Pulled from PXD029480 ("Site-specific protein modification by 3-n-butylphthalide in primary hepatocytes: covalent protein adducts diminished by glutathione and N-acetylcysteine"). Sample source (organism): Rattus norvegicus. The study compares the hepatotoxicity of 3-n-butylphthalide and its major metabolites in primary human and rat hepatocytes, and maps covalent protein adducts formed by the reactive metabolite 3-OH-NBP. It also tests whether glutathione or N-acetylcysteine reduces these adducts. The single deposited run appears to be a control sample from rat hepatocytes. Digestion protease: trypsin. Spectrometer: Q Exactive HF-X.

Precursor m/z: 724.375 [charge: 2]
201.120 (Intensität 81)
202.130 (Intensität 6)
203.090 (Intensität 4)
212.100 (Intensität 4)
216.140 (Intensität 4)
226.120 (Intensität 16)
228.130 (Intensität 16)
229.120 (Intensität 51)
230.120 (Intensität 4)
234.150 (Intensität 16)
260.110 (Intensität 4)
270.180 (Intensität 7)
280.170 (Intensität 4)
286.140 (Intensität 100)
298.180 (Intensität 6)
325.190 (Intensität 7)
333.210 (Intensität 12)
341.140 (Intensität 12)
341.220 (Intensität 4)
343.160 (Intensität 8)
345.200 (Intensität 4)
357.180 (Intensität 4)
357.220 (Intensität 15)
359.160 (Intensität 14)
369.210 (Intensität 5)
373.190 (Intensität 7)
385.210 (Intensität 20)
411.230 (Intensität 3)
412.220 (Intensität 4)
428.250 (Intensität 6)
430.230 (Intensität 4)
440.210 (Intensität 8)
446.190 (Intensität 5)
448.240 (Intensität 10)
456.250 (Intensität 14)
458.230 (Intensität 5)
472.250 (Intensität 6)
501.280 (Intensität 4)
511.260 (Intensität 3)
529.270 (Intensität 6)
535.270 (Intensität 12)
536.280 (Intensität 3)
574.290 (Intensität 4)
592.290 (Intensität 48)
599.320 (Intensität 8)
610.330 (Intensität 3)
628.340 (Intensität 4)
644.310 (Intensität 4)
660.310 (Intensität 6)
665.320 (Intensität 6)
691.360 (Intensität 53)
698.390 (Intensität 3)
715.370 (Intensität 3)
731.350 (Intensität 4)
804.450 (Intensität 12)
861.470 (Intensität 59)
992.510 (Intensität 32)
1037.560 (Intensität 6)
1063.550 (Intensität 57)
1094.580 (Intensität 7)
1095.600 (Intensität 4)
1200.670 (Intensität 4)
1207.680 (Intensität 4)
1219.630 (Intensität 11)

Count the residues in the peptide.
The peptide has 15 residues.

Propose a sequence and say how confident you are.
DIGVAMGIVGSDVSK 99%

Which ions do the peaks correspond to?
201.120: a2
229.120: b2
270.180: internal IGV
286.140: b3
333.210: y3
341.220: internal IGVA
359.160: internal VGSD
373.190: internal AMGI
385.210: b4
428.250: a5
430.230: y4-H2O
448.240: y4
456.250: b5
535.270: y5
574.290: y6-H2O
592.290: y6
610.330: y13^2+
644.310: b7
691.360: y7
715.370: parent-H2O^2+
804.450: y8
861.470: y9
992.510: y10
1063.550: y11
1219.630: y13

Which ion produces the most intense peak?
mz=286.140; ion=b3; description=the first 3 residues (DIG), charge 1+

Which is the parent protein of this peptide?
Sodium/potassium-transporting ATPase subunit alpha-1 (Atp1a1, P06685), residues 729 to 743.

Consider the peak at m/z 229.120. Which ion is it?
That's b2 at m/z 229.120, in other words the first 2 residues (DI), charge 1+.